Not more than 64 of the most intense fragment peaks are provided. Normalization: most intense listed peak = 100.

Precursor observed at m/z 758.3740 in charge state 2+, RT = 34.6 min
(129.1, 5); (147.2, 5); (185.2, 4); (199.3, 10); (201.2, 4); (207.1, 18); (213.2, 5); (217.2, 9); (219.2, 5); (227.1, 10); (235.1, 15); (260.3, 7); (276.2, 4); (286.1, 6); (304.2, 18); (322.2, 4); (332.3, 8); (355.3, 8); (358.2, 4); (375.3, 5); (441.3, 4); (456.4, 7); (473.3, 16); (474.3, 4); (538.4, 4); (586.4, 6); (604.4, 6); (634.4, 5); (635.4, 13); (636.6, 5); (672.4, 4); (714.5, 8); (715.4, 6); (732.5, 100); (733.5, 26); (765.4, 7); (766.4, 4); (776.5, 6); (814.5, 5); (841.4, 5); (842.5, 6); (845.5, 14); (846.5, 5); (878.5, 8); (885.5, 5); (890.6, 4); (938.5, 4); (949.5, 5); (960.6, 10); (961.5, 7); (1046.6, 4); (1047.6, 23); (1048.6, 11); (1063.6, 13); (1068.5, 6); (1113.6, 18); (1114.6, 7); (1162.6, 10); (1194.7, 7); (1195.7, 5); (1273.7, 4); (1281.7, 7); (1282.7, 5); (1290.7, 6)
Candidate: FSSFSDLPPYDLK
Conf.: secure
PTMs: none; Chemical formula: C72H102N14O22; Calculated mass: 1514.7293 Da; Precursor error: +2.7 ppm; Backbone bonds with an ion: 10 of 12; Protein match: SnoaL-like domain-containing protein (Nmar_1077, A9A4J5); Protein positions: 36-48; Organism: Nitrosopumilus maritimus; Precursor neutral mass: 1514.733 Da; Residues whose order the peaks leave open: F1-S2, P9-Y10
Identified fragments: 732.5 y6+ | 733.5 y6+ isotope | 1047.6 y9+ | 207.1 a2+ | 304.2 b3-H2O+ | 1113.6 a10+ | 235.1 b2+ | 845.5 y7+ | 635.4 y5+ | 1048.6 y9+ isotope | 960.6 y8+ | 217.2 b2-H2O+ | 714.5 y6-H2O+ | 961.5 y8+ isotope | 1194.7 y10+ | 260.3 y2+ | 1281.7 y11+ | 1282.7 y11+ isotope | 846.5 y7+ isotope | 147.2 y1+ | 375.3 y3+ | 129.1 y1-H2O+ | 1195.7 y10+ isotope | 322.2 b3+ | 441.3 a4+

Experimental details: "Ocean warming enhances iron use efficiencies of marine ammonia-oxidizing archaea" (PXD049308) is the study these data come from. Taxonomy: Nitrosopumilus maritimus SCM1. Conditions of this sample: strain: SCM1; material: whole cells; medium: trace metal clean medium with 1 mM ammonia. Peptides were generated by digestion with trypsin. Spectra from Orbitrap Fusion. Fragment m/z values are accurate only to about 0.5.